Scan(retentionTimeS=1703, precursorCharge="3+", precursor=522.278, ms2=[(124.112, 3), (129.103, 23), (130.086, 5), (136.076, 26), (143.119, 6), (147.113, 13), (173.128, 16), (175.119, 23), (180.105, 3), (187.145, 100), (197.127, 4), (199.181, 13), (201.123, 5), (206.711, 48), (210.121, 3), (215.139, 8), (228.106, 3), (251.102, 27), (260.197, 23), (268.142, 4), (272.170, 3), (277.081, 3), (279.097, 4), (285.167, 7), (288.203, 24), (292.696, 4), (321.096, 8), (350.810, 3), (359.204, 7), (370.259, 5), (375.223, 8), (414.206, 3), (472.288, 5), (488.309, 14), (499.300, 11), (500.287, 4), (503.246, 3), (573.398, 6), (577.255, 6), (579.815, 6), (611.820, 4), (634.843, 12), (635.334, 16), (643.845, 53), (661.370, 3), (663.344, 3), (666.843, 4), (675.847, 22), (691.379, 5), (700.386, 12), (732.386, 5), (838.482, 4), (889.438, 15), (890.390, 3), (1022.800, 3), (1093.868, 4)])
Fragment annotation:
* 175.12 = y1 +R
* 288.20 = y2 +L
* 611.82 = y9++
* 675.85 = y10++ +Q
* 732.39 = y11++ +L
* 215.14 = b2 +TL
* 499.30 = b4 +QR
* 838.48 = b7 +IPE
* 500.29 = y4-CH4SO
* 663.34 = y5-CH4SO
* 889.44 = y7-CH4SO
* 579.82 = y9-CH4SO++
* 643.85 = y10-CH4SO++
* 666.84 = y10-H2O++
* 700.39 = y11-CH4SO++
* 197.13 = b2-H2O
* 187.15 = a2
* 136.08 = Imm-Y
Peptide candidates: {"TLQRIPEYM[Oxidation]ELR": "99%"}
Modifications: oxidation on M9 | Monoisotopic mass: 1563.8079 Da | Bond coverage: 7 of 11 | Protein match: Toprim domain-containing protein (PF1867, Q8TZW0) | Protein's organism: Pyrococcus furiosus | Precursor neutral mass: 1563.812 Da

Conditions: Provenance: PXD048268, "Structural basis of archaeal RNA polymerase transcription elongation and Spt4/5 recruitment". Source species: Pyrococcus furiosus. Recorded for this sample: strain: HisOnly; material: His-tag affinity eluate from cell lysate; genotype: plasmid expressing 6xHis-tag only; treatment: pulldown bait: His-tag only (control); time: 12 hours growth; medium: half-strength SME with yeast extract, peptone, pyruvate; setting: 95 °C, anaerobic. Enzyme: trypsin. For these measurements the instrument was Q Exactive HF.